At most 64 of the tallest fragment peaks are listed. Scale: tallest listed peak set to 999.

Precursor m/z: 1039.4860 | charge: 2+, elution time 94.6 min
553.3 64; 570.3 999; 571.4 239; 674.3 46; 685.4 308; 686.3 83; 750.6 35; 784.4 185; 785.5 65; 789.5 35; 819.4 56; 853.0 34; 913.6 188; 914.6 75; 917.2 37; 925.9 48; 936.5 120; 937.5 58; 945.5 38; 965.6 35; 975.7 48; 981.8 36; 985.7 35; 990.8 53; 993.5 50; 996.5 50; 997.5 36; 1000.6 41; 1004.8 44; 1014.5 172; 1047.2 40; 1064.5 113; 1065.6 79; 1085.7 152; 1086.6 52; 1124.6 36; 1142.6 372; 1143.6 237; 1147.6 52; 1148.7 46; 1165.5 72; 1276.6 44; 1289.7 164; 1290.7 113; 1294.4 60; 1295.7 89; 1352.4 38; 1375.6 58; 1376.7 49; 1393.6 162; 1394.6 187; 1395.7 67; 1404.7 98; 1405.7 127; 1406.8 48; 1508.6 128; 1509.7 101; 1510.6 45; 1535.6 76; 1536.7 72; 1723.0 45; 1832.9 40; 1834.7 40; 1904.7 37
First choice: VEQWMDFGATEVDPNIAR
Confidence: 99%
Modified residues: none
Molecular formula: C91H136N24O30S
Mass error: -0.0 ppm
Fragment ions:
570.3 y_5
685.4 y_6
784.4 y_7
913.6 y_8
1014.5 y_9
1085.7 y_10
1142.6 y_11
1289.7 y_12
1404.7 y_13
1535.6 y_14
674.3 b_5
789.5 b_6
936.5 b_7
993.5 b_8
1064.5 b_9
1165.5 b_10
1294.4 b_11
1393.6 b_12
1508.6 b_13
553.3 y_5-NH3
996.5 y_9-H2O
1124.6 y_11-H2O
1147.6 b_10-H2O
1276.6 b_11-H2O
1375.6 b_12-H2O
965.6 a_8
571.4 y_5 M+1
686.3 y_6 M+1
785.5 y_7 M+1
914.6 y_8 M+1
937.5 b_7 M+1
1065.6 b_9 M+1
1086.6 y_10 M+1
1143.6 y_11 M+1
1148.7 b_10-H2O M+1
1290.7 y_12 M+1
1509.7 b_13 M+1
1536.7 y_14 M+1

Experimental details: The study's record names Triticum aestivum and [Pennisetum] glaucum subsp. monodii. Sample details: extract: total protein, SDS-PAGE pre-fractionated, in-gel tryptic digest. Digestion of the proteins employed trypsin. Instrument: LTQ Orbitrap Elite, CID. Fragment m/z values are accurate only to about 0.5.